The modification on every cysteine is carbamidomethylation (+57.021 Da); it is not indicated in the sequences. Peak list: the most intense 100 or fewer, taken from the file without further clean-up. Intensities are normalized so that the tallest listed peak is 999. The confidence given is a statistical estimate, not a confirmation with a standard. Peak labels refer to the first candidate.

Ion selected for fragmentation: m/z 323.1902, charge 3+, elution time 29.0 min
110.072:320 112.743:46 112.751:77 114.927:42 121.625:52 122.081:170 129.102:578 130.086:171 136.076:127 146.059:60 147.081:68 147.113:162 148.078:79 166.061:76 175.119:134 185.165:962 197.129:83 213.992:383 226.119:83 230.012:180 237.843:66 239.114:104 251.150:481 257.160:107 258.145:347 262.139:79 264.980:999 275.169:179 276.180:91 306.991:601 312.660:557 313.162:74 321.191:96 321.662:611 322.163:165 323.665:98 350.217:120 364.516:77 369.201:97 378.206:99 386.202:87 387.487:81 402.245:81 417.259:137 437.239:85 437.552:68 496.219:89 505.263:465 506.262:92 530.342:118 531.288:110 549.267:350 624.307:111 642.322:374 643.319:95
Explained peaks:
147.113 → y1
275.169 → y2
505.263 → y4
642.322 → y5
378.206 → y6²⁺
129.102 → y1-H2O
130.086 → y1-NH3
257.160 → y2-H2O
258.145 → y2-NH3
386.202 → y3-H2O
624.307 → y5-H2O
312.660 → y5-H2O²⁺
369.201 → y6-H2O²⁺
185.165 → a2
350.217 → int. VLH
110.072 → immonium H
313.162 → y5-H2O²⁺ 13C
506.262 → y4 13C
643.319 → y5 13C
Candidates: {"IVLHTEQK": "high"}
Formula: C43H74N12O13 | Precursor error: -1.1 ppm | Share of listed intensity explained: 44% | Species: Homo sapiens | Neutral mass: 966.549 Da | Order not shown by the fragments: I1-V2, T5-E6

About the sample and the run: The sample under study is from Homo sapiens. Enzyme: trypsin. Method used for fragmentation: HCD.